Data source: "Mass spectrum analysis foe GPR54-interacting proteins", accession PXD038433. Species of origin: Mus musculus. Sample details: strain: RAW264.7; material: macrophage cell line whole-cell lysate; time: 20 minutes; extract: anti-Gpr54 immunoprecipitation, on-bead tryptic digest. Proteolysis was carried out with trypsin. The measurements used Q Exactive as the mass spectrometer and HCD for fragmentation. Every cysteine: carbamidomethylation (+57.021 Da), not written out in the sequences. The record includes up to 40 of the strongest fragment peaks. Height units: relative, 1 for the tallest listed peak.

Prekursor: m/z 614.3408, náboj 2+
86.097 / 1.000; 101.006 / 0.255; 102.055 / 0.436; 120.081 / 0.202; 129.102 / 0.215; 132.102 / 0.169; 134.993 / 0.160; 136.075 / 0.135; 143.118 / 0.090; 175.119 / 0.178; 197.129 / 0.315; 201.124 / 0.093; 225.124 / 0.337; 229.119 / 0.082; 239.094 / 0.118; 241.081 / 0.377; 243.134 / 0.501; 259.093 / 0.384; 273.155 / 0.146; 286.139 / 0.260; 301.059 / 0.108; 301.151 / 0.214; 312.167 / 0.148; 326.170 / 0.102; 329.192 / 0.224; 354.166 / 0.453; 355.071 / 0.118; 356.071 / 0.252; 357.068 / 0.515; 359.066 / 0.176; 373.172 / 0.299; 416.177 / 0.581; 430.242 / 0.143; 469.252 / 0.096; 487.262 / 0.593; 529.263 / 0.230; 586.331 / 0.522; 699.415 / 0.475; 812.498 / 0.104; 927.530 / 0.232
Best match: [Carbamyl]-SGIDILVGTPGR
Confidence in the match: probable
Modifications: carbamylation on the N-terminus; Elemental formula: C52H90N16O18; Theoretical neutral mass: 1226.6619 Da; Error: +4.2 ppm; Matched intensity: 48%; Cleavages seen: 8 of 11; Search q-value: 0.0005; Observed mass: 1226.667 Da; Order not shown by the fragments: S1-I3, P10-G11
Annotated peaks: 86.097 immonium L/I, 487.262 y5, 416.177 b4, 586.331 y6, 699.415 y7, 286.139 int GID, 927.530 y9, 529.263 b5, 329.192 y3, 301.151 b3, 175.119 y1, 312.167 y3-NH3, 273.155 a3, 430.242 y4, 812.498 y8, 469.252 y5-H2O, 201.124 int ID-CO, 229.119 int ID